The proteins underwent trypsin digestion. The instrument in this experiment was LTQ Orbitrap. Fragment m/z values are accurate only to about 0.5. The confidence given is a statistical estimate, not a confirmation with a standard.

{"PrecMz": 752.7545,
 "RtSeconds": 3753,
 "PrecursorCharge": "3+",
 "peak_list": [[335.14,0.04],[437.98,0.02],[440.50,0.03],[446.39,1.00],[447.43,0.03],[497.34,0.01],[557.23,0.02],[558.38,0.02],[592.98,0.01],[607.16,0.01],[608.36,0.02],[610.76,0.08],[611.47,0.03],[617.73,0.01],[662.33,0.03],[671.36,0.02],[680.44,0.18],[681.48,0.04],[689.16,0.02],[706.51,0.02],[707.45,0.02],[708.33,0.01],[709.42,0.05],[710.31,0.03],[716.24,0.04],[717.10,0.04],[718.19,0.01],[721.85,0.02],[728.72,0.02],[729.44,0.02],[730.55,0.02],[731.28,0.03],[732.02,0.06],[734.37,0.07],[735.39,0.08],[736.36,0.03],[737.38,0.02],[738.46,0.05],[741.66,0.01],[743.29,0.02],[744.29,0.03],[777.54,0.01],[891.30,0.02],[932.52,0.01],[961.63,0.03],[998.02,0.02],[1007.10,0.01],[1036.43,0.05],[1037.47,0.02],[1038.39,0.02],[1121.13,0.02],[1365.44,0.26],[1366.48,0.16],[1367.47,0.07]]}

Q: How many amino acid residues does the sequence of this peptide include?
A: Its length is 20 residues.

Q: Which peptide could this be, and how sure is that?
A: MIMATNR(+6)PDTLDPALLR(+6)PGR(+6) [99%]

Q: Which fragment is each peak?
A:
- 335.14: y3
- 610.76: y11++
- 662.33: b6
- 1036.43: b9
- 1365.44: b12
- 732.02: b13++
- 961.63: b17++
- 706.51: y6-NH3
- 446.39: y8++ or y12+++
- 1037.47: b9 iso1
- 1366.48: b12 iso1

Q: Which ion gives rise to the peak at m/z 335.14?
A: m/z 335.14 is y3: the last 3 residues (PGR), charge 1+.

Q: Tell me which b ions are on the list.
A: b6, b9, b12, b13 and b17.

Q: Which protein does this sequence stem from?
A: 26S proteasome regulatory subunit 10B (Psmc6, P62334), residues 275 to 294.